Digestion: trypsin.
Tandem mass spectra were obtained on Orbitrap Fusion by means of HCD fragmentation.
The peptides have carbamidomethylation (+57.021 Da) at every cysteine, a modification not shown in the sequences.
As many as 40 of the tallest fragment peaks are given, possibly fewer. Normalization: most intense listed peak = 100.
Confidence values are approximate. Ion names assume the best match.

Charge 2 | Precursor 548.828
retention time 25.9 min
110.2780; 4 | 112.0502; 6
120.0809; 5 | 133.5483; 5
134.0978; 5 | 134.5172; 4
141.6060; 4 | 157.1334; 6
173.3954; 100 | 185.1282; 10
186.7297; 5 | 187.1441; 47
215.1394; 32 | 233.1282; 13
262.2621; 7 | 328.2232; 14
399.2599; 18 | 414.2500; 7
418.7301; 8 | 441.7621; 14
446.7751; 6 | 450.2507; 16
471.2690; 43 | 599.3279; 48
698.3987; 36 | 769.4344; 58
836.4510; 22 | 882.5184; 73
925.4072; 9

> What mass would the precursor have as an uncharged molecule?
The value is 1095.641 Da, the product of (m/z − 1.00728) and 2.

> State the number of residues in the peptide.
Residues: 11.

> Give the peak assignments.
414.2500 [y4], 471.2690 [y5], 599.3279 [y6], 698.3987 [y7], 769.4344 [y8], 882.5184 [y9], 441.7621 [y9^2], 215.1394 [b2], 328.2232 [b3], 399.2599 [b4], 187.1441 [a2], 157.1334 [LA-CO internal], 185.1282 [LA internal]

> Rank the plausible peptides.
  TILAVQGPAAR [confident]

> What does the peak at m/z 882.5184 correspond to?
What appears at m/z 882.5184 is y9, namely the last 9 residues (LAVQGPAAR), charge 1+.

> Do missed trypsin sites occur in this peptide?
The peptide contains none.

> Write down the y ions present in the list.
y4, y5, y6, y7, y8 and y9.

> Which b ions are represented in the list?
b2, b3 and b4.